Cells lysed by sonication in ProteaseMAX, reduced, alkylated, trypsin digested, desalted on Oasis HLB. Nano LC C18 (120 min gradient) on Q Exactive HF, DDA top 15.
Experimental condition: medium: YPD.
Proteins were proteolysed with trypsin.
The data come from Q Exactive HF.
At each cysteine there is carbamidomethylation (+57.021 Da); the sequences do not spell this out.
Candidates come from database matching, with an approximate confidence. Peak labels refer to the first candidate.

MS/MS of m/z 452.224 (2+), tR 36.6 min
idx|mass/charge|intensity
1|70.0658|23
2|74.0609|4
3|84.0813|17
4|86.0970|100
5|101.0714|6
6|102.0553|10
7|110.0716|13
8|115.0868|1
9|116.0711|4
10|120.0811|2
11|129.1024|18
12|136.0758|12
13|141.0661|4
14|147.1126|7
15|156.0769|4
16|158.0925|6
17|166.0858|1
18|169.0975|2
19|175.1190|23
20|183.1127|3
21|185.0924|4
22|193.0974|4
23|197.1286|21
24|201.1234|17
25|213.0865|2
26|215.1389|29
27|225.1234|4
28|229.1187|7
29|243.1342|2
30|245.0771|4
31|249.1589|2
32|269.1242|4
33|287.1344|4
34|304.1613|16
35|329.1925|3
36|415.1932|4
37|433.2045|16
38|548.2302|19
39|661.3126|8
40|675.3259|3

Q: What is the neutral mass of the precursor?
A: Result 902.433 Da; calc: (m/z − 1.00728) × 2.

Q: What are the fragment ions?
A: 86.0970 -> Imm-L/I, 102.0553 -> a1+, 158.0925 -> y1-NH3+, 175.1190 -> y1+, 201.1234 -> internal LD-CO, 215.1389 -> a2+, 225.1234 -> b2-H2O+, 229.1187 -> internal LD, 243.1342 -> b2+, 245.0771 -> internal DE, 287.1344 -> y2-NH3+, 304.1613 -> y2+, 415.1932 -> y3-H2O+, 433.2045 -> y3+, 548.2302 -> y4+, 661.3126 -> y5+

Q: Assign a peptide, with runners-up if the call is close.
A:
- ELLDEER 0.95
- EILDEER 0.05
The I/L forms fit the peaks equally well.

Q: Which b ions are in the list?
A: b2.

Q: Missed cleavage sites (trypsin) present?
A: None were missed.